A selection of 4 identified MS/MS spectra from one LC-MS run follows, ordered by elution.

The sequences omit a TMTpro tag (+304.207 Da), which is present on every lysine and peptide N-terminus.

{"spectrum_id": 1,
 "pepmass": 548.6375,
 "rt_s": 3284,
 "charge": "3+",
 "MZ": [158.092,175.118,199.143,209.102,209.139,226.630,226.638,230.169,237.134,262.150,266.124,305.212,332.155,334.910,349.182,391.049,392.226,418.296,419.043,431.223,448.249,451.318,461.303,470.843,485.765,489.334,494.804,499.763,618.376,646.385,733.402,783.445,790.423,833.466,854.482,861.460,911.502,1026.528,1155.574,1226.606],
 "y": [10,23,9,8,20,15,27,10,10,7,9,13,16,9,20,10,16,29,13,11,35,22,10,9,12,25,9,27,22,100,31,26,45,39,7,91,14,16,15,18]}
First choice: LAEDGAHVVVSSR (prob. 0.99)
Source protein: Dehydrogenase/reductase SDR family member 4 (Dhrs4, Q99LB2)
Protein's organism: Mus musculus
Marked peaks: 158.092 (y1-NH3), 175.118 (y1), 199.143 (internal VV), 209.102 (internal AH), 209.139 (internal HV-CO), 237.134 (internal HV), 262.150 (y2), 266.124 (internal GAH), 305.212 (tag ion), 332.155 (y3-NH3), 349.182 (y3), 392.226 (y7^2), 418.296 (b1), 431.223 (y4-NH3), 448.249 (y4), 489.334 (b2), 499.763 (b7^2), 618.376 (b3), 646.385 (y6), 733.402 (b4), 783.445 (y7), 790.423 (b5), 833.466 (a6), 854.482 (y8), 861.460 (b6), 911.502 (y9), 1026.528 (y10), 1155.574 (y11), 1226.606 (y12)

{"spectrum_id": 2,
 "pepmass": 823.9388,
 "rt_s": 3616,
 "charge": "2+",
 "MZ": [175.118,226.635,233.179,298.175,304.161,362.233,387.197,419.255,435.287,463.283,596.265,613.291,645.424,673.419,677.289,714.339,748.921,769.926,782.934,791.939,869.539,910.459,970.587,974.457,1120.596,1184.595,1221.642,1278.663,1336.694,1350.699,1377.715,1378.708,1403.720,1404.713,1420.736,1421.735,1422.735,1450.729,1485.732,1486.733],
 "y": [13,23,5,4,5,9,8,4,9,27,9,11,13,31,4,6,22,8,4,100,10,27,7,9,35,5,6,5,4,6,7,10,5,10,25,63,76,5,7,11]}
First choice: GTPLPVTPEM[Oxidation]ER (prob. 0.99)
Source protein: Nebulin (Neb, A0A571BF58)
Protein's organism: Mus musculus
Marked peaks: 175.118 (y1), 304.161 (y2), 362.233 (b1), 387.197 (y3-CH4SO), 435.287 (a2), 463.283 (b2), 613.291 (y5-CH4SO), 645.424 (a4), 673.419 (b4), 677.289 (y5), 714.339 (y6-CH4SO), 791.939 (prec-CH4SO^2), 869.539 (b6), 910.459 (y8-CH4SO), 970.587 (b7), 974.457 (y8), 1120.596 (y10-CH4SO), 1184.595 (y10), 1221.642 (y11-CH4SO)

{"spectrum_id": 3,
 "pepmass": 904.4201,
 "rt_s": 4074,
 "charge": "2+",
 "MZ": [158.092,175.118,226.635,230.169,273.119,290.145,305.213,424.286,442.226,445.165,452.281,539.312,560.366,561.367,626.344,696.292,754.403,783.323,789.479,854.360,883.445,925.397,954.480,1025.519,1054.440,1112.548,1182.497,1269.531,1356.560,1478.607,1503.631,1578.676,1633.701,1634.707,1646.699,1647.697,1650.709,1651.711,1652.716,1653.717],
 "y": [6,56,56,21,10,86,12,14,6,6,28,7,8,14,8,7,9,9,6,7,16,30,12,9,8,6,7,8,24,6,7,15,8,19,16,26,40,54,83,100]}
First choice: FSSQEAASSFGDDR (prob. 0.99)
Source protein: Propionyl-CoA carboxylase alpha chain, mitochondrial (Pcca, Q91ZA3)
Protein's organism: Mus musculus
Marked peaks: 158.092 (y1-NH3), 175.118 (y1), 273.119 (y2-NH3), 290.145 (y2), 305.213 (tag ion), 424.286 (a1), 445.165 (y4-NH3), 452.281 (b1), 539.312 (b2), 626.344 (b3), 696.292 (y6), 754.403 (b4), 783.323 (y7), 854.360 (y8), 883.445 (b5), 925.397 (y9), 954.480 (b6), 1025.519 (b7), 1054.440 (y10), 1112.548 (b8), 1182.497 (y11), 1269.531 (y12), 1356.560 (y13)

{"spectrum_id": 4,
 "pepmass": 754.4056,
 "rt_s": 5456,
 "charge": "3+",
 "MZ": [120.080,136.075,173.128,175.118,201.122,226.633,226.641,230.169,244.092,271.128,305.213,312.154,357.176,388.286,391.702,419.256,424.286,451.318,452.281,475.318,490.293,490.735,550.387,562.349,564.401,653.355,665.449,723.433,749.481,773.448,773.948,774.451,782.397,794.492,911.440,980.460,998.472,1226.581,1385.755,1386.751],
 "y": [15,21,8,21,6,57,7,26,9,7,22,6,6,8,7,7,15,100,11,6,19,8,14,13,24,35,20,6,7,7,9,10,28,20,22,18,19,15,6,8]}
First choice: NAYEESLDQLETLK (prob. 0.99)
Marked peaks: 136.075 (imm. Y), 173.128 (internal SL-CO), 201.122 (internal SL), 244.092 (internal DQ), 305.213 (tag ion), 357.176 (internal LDQ), 419.256 (b1), 451.318 (y1), 490.293 (b2), 564.401 (y2), 653.355 (b3), 665.449 (y3), 782.397 (b4), 794.492 (y4), 911.440 (b5), 980.460 (b6-H2O), 998.472 (b6), 1226.581 (b8)

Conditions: Organism(s): Mus musculus. Sample conditions: run type: fraction series; material: soleus muscle; fraction: 54. The sample was digested using trypsin. The fragmentation method was HCD, and the measurements were made on Orbitrap Exploris 480.